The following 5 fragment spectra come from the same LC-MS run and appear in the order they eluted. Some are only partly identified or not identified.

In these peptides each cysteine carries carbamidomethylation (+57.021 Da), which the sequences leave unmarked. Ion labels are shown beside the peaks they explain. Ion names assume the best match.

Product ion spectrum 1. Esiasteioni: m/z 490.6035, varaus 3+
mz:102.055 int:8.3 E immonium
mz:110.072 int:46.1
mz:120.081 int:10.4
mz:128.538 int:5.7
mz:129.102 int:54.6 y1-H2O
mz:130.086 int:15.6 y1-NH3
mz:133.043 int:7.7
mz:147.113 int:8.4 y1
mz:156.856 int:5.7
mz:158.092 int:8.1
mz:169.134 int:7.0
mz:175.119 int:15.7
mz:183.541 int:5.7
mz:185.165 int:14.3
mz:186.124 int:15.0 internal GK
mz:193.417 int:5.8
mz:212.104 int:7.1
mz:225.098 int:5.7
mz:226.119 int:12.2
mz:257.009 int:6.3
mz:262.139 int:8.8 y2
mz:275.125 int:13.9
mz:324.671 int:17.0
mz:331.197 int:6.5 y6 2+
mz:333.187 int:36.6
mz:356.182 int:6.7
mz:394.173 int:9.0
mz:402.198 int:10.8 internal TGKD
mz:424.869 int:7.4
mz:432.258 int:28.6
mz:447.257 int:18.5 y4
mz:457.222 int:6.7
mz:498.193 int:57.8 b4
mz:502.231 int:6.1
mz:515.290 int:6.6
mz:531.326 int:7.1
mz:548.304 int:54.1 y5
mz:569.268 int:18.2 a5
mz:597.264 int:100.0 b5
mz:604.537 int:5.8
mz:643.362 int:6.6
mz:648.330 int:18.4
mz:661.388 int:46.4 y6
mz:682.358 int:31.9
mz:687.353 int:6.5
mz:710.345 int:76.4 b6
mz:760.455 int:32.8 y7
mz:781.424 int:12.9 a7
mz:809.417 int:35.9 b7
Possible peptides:
* RD[-18.0106]DEVIVLTGKDK	0.40
* RDD[-18.0106]EVIVLTGKDK	0.40
* RDDE[-18.0106]VIVLTGKDK	0.10

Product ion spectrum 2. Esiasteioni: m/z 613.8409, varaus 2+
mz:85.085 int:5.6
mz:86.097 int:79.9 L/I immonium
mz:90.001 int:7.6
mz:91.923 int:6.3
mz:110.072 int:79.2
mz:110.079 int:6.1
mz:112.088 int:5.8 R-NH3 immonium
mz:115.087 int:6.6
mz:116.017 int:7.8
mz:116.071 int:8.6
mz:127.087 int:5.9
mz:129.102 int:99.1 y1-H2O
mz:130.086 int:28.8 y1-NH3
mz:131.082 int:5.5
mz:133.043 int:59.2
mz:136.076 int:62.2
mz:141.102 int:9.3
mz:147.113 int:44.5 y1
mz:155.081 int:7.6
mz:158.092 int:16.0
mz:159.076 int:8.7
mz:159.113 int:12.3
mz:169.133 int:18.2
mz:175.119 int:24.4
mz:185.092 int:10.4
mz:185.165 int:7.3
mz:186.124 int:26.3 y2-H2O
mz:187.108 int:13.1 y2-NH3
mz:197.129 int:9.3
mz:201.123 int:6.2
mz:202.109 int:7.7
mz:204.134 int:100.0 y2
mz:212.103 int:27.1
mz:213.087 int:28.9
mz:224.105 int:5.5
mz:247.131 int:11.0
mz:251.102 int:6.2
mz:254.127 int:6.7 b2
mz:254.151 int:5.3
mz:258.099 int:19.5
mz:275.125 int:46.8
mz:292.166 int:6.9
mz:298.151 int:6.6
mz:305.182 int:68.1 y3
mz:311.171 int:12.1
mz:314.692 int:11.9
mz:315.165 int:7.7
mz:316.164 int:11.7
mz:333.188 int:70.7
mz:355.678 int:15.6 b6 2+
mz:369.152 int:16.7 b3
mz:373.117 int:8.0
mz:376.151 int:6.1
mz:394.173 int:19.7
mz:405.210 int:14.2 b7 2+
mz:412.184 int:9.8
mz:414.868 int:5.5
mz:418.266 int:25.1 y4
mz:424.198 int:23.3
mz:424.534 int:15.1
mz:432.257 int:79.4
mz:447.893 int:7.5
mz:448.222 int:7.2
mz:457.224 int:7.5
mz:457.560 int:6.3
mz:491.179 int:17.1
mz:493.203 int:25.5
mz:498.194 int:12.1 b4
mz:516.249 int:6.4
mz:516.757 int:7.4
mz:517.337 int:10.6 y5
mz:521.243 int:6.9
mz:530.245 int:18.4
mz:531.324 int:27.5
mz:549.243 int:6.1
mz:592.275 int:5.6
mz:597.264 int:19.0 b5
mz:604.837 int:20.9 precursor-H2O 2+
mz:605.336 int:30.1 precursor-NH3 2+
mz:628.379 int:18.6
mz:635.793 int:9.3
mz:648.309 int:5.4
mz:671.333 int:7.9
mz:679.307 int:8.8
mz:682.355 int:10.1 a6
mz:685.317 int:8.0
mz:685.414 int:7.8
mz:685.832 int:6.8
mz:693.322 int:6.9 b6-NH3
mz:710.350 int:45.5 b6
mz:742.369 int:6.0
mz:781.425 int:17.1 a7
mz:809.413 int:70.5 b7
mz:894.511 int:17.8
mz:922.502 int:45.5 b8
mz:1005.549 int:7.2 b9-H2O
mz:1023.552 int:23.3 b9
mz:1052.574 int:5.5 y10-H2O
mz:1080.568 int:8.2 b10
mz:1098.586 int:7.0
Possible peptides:
* RD[-18.0106]DEVIVLTGK	0.75
* RDD[-18.0106]EVIVLTGK	0.15

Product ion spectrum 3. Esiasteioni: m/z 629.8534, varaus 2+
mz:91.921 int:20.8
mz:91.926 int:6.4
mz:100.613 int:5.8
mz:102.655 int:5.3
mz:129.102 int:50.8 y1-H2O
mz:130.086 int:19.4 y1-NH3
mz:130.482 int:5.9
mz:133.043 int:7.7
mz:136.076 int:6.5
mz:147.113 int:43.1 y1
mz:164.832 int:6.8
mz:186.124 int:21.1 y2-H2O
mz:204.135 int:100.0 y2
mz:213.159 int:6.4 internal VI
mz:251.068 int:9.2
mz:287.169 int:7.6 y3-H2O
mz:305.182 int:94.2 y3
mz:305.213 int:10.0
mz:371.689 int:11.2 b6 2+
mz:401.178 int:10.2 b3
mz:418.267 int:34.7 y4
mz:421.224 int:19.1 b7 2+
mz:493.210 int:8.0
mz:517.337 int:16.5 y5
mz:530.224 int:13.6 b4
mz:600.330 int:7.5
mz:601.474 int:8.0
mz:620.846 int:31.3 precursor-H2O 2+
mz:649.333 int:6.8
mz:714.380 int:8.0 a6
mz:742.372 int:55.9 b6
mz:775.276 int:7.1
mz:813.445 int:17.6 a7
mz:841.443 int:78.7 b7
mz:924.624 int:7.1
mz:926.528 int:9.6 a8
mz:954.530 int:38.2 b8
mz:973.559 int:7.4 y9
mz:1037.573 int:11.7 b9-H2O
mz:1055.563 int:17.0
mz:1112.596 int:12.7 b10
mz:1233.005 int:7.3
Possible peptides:
* RD[+14.0157]DEVIVLTGK	0.45
* R[+14.0157]DDEVIVLTGK	0.40
* RDD[+14.0157]EVIVLTGK	0.05

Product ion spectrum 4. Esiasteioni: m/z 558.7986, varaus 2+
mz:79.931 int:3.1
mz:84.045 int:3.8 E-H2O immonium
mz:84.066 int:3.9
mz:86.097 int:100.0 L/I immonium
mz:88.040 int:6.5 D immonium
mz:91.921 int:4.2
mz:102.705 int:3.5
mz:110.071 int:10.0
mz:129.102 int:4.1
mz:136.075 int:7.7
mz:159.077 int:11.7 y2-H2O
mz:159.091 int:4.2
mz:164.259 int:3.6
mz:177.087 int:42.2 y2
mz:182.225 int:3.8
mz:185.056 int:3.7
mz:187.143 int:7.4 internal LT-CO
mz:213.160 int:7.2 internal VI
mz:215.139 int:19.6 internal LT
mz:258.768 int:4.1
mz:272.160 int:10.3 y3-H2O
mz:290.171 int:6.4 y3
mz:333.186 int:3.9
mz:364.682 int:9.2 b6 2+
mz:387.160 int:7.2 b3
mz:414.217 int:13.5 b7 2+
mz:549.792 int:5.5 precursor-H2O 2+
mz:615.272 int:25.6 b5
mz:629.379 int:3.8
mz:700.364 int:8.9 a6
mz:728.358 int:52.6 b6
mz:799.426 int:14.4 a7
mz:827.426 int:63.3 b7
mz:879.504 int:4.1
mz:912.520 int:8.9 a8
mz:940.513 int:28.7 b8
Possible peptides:
* RDDEVIVLTG	0.99
Modifications: none

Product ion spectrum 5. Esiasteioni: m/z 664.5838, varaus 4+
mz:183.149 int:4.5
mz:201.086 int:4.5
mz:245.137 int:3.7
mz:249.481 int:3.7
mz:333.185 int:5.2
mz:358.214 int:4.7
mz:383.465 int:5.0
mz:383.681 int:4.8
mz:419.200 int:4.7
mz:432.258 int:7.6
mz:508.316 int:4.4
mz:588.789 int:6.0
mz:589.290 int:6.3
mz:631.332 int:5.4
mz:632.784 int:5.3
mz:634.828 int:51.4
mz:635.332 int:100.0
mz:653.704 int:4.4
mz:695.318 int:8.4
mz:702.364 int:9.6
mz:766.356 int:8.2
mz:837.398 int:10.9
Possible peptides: none found

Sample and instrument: Proteolytic enzyme: trypsin. MS2 spectra: HCD, acquired on Q Exactive.